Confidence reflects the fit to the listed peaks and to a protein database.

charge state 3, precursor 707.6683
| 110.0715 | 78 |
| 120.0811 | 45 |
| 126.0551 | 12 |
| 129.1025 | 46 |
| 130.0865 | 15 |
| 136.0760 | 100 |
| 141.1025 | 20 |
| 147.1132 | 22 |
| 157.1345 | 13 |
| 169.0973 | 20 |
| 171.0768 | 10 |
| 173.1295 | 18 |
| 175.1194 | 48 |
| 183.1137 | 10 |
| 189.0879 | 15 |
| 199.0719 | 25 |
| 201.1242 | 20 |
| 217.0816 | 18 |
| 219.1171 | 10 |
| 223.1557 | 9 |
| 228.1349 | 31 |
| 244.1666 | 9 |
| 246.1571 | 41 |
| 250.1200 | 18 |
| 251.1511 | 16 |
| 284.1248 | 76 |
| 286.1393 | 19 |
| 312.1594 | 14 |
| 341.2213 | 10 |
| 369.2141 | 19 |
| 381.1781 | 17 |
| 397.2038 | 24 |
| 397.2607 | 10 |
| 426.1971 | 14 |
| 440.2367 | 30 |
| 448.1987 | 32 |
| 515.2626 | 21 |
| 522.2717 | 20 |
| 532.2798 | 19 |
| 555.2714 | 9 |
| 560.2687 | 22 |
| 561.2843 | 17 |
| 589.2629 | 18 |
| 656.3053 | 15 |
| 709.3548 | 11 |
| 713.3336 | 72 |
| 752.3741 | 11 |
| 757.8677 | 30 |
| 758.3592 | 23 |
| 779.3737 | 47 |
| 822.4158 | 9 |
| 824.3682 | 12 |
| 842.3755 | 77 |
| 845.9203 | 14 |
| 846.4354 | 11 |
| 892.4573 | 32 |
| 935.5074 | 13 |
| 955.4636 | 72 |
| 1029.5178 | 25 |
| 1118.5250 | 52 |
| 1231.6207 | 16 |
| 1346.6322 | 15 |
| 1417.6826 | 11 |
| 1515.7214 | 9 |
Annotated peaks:
y1 +R	175.1194
y3 +QH	440.2367
y4 +D	555.2714
y5 +T	656.3053
y6 +G	713.3336
y7 +E	842.3755
y8 +L	955.4636
y9 +Y	1118.5250
y10 +L	1231.6207
y11 +D	1346.6322
y12 +A	1417.6826
y13(2+) +P	757.8677
b2 +ES	217.0816
y7-H2O	824.3682
b2-H2O	199.0719
b3-H2O	312.1594
b4-H2O	426.1971
b5-H2O	589.2629
a2	189.0879
internal-PA-CO	141.1025
internal-PA	169.0973
internal-SL-CO	173.1295
internal-SL-H2O	183.1137
internal-SL	201.1242
internal-LN	228.1349
internal-PAD	284.1248
internal-PADLY	560.2687
H immonium	110.0715
Y immonium	136.0760
Peptide candidates:
1. ESLNYPADLYLEGTDQHR | very strong, 99%
Modified residues: none | Formula: C92H137N25O33 | Calculated mass: 2119.9811 Da | Precursor error: +0.9 ppm | Share of listed intensity explained: 59% | Bonds covered: 13 of 17 | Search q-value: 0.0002 | Measured neutral mass: 2119.983 Da | Stretches of unproven order: E1-S2, L3-Y5, Q16-H17

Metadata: Proteins were proteolysed with trypsin. The fragmentation method was HCD.